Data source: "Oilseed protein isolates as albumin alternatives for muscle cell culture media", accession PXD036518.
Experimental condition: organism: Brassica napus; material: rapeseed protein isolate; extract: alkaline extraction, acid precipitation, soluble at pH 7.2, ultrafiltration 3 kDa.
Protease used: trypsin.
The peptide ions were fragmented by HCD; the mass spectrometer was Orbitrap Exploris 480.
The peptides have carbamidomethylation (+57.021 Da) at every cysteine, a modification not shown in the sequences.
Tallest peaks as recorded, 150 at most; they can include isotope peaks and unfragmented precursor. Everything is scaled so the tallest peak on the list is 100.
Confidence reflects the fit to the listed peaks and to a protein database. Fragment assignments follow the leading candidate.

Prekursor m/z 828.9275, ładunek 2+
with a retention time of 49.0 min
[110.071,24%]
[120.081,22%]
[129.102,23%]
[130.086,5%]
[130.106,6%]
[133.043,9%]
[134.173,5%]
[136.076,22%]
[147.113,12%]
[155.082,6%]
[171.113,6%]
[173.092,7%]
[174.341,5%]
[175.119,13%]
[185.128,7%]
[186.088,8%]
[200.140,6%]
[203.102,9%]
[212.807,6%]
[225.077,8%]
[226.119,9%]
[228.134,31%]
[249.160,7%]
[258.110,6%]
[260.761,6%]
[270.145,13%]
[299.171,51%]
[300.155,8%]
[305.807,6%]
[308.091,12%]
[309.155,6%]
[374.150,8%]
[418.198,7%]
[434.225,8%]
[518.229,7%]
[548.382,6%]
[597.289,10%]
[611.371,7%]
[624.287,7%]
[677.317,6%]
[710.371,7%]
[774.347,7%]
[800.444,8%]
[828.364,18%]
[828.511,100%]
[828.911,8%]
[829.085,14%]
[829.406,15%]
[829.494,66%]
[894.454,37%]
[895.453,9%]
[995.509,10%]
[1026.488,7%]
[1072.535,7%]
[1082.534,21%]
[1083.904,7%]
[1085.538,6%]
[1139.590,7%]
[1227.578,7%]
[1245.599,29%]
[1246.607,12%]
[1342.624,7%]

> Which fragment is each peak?
b3 = 299.171 | y8 = 894.454 | b2 = 228.134 | y11 = 1245.599 | y1-H2O = 129.102 | immonium Y = 136.076 | y10 = 1082.534 | y11 13C = 1246.607 | y1 = 147.113 | y9 = 995.509 | y5 = 597.289 | y8 13C = 895.453 | y4 = 434.225 | internal NA = 186.088 | y6 = 710.371 | y11-H2O = 1227.578 | internal AL = 185.128 | internal PSIYTD = 677.317 | a2 = 200.140 | y1-H2O 13C = 130.106 | y1-NH3 = 130.086

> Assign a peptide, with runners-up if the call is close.
INALYSTPSIYTDAK - 0.99

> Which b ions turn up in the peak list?
b2 and b3.

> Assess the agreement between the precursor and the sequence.
Expected m/z 828.9276; deviation -0.1 ppm.

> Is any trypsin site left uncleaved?
Missed cleavages: none.